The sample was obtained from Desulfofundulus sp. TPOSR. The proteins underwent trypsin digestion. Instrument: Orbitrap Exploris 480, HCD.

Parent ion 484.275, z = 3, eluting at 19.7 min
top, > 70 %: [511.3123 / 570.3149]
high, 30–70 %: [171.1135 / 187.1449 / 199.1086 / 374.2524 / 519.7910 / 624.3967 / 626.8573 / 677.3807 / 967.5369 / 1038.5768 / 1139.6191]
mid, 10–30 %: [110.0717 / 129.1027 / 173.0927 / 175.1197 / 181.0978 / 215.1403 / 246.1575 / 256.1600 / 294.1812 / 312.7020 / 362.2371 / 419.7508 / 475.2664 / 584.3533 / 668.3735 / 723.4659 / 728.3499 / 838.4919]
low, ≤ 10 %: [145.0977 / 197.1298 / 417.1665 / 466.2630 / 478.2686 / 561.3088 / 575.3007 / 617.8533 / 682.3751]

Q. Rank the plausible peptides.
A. PTLTAEDVLHKAR (confidence 0.99)

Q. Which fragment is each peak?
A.
H immonium 110.07
internal-TA-CO 145.10
a2 171.11
internal-TA 173.09
y1 175.12
b2-H2O 181.10
internal-TL-CO 187.14
internal-TL-H2O 197.13
b2 199.11
internal-TL 215.14
y2 246.16
y4++ 256.16
b3-H2O 294.18
y5++ 312.70
y6++ 362.24
y3 374.25
internal-TAED 417.17
y7++ 419.75
y8-H2O++ 475.27
p-H2O+++ 478.27
y4 511.31
y9++ 519.79
y10-H2O++ 561.31
y10++ 570.31
y11-H2O++ 617.85
y5 624.40
y11++ 626.86
y12-H2O++ 668.37
y12++ 677.38
y6 723.47
b7 728.35
y7 838.49
y8 967.54
y9 1038.58
y10 1139.62

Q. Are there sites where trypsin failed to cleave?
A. n = 1; after K11.

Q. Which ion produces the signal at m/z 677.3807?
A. Assignment for m/z 677.3807: y12++, i.e. the last 12 residues (TLTAEDVLHKAR), charge 2+.

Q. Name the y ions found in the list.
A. y1, y2, y3, y4, y5, y6, y7, y8, y9, y10, y11 and y12.

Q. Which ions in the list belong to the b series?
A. b2 and b7.